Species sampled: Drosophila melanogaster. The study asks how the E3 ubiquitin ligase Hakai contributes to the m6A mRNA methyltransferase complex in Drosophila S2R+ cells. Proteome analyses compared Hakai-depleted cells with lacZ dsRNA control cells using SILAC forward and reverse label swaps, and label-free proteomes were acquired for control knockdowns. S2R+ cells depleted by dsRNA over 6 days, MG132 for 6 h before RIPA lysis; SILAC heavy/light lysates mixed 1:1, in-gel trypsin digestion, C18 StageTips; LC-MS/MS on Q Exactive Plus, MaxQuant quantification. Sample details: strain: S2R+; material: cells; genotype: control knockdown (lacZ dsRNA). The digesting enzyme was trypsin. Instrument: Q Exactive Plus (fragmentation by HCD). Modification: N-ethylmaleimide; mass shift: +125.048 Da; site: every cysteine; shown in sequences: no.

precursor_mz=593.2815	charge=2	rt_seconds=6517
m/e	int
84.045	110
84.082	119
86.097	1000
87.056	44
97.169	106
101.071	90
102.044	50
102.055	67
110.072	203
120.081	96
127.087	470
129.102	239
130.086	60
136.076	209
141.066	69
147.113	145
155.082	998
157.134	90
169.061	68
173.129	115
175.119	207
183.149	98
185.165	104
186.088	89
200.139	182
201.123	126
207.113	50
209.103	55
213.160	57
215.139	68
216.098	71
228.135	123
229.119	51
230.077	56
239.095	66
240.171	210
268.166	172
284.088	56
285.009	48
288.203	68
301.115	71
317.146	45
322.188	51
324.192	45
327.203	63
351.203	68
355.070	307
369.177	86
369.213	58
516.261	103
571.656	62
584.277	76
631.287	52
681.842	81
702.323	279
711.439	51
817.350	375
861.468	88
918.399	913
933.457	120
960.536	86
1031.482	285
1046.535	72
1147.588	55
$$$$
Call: GPITDADCIR (confidence 99%)
Elemental formula: C49H80N14O18S | Calculated mass: 1184.5496 Da | Precursor mass error: -0.9 ppm | Intensity explained: 55% | Backbone bonds with an ion: 8 of 9 | Protein match: Protein mahjong (mahj, Q9W2F2) | Protein positions: 810-819 | Taxon: Drosophila melanogaster | Neutral mass: 1184.548 Da
Annotated peaks:
86.097  L/I immonium
155.082  b2
918.399  y7
127.087  a2
817.350  y6
1031.482  y8
702.323  y5
240.171  a3
175.119  y1
268.166  b3
516.261  y3
584.277  prec-H2O²⁺
288.203  y2
351.203  b4-H2O
215.139  int(IT)
369.213  b4
631.287  y4
Likely also present: ANDLSQTLAEEEEKAK (3+), giving y1 147.113, b2 186.088, b3 301.115, y8 933.457, y9 1046.535, y10 1147.588